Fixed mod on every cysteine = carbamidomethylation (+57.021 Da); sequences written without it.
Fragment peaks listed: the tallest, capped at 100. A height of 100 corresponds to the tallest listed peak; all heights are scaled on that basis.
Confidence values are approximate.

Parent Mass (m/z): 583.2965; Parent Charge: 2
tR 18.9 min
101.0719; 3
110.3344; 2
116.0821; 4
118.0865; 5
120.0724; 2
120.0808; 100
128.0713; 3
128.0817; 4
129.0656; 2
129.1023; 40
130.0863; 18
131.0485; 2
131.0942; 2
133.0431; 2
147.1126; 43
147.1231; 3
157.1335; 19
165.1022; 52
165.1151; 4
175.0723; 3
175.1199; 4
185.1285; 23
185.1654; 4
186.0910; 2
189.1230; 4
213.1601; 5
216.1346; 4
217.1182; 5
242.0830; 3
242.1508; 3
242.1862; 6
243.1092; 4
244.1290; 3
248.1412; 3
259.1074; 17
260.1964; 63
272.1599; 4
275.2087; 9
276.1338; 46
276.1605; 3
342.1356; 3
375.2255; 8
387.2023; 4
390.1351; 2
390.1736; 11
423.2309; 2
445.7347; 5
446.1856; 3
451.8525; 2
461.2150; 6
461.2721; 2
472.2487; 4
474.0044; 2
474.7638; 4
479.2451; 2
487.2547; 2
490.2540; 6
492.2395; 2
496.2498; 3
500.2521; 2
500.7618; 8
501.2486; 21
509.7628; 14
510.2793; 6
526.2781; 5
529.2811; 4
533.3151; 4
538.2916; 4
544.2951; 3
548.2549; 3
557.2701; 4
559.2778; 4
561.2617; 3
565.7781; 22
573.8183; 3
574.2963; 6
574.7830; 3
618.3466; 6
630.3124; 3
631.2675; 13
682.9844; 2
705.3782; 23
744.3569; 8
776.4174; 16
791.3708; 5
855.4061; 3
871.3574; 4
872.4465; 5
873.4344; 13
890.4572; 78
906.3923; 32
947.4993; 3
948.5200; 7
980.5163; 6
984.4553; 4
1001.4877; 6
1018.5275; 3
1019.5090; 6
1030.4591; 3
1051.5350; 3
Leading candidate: FQNASKDDLK
Certainty: very high
PTMs: none; Chemical formula: C50H80N14O18; Calculated mass: 1164.5775 Da; Source protein: Endoplasmin homolog (AXG93_4324s1130, A0A176VZX9); Organism: Marchantia polymorpha; Neutral mass: 1164.578 Da
Peaks accounted for: 101.07 -> Q immonium, 120.08 -> F immonium, 129.10 -> y1-H2O, 130.09 -> y1-NH3, 147.11 -> y1, 216.13 -> SK internal, 242.19 -> y2-H2O, 243.11 -> QN internal, 244.13 -> KD internal, 248.14 -> a2, 259.11 -> b2-NH3, 260.20 -> y2, 276.13 -> b2, 375.23 -> y3, 390.17 -> b3, 445.73 -> y8++, 446.19 -> SKDD internal, 461.22 -> b4, 472.25 -> y4-H2O, 490.25 -> y4, 500.76 -> y9-H2O++, 501.25 -> y9-NH3++, 509.76 -> y9++, 548.25 -> b5, 574.30 -> p-H2O++, 574.78 -> p-NH3++, 618.35 -> y5, 705.38 -> y6, 776.42 -> y7, 791.37 -> b7, 872.45 -> y8-H2O, 873.43 -> y8-NH3, 890.46 -> y8, 906.39 -> b8, 1001.49 -> b9-H2O, 1018.53 -> y9

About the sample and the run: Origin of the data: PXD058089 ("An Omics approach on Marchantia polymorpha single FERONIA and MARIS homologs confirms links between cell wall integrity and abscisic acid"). Sample from Marchantia polymorpha. Experimental condition: run type: fraction series; material: thallus with rhizoids; pooled conditions: Tak-1, Tak-2, Mpfer-1, Mpmri-1; extract: strong cation exchange fractionation; fraction: SCX fraction 7. The peptides come from proteins digested with trypsin. The mass spectrometer used was Q Exactive Plus, with HCD as the fragmentation method.